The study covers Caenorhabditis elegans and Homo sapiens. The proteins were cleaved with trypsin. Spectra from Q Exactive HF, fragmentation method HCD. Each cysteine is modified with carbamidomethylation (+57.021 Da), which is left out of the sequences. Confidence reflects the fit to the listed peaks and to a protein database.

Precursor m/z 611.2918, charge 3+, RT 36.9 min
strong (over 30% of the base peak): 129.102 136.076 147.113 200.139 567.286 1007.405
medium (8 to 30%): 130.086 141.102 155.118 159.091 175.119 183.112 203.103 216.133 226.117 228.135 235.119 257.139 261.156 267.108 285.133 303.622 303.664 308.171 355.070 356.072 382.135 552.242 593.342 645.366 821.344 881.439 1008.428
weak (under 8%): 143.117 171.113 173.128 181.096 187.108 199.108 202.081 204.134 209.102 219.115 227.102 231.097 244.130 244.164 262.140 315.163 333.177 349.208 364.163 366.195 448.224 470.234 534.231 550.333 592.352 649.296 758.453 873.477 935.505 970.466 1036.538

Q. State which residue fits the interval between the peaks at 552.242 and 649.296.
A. The gap is 97.054, which matches proline (P), residue mass 97.053.

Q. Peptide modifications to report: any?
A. Yes; oxidation on M7.

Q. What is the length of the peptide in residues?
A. A total of 15 residues.

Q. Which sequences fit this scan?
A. VAHEDPM(+15.99)YDIIRDNK
Chance of being right: 0.99

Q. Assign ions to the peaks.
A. y1-H2O at 129.10, y1-NH3 at 130.09, imm. Y at 136.08, a2 at 143.12, y1 at 147.11, b2 at 171.11, y2-NH3 at 244.13, y2 at 261.16, b3 at 308.17, int HED at 382.14, b5-H2O at 534.23, b5 at 552.24, y5 at 645.37, b6 at 649.30, y6 at 758.45, y7 at 873.48, y8 at 1036.54

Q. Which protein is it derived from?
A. Retinitis pigmentosa 9 protein (RP9, Q8TA86, Homo sapiens), residues 135 to 149.

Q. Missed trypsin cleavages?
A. 1 skipped, after R12.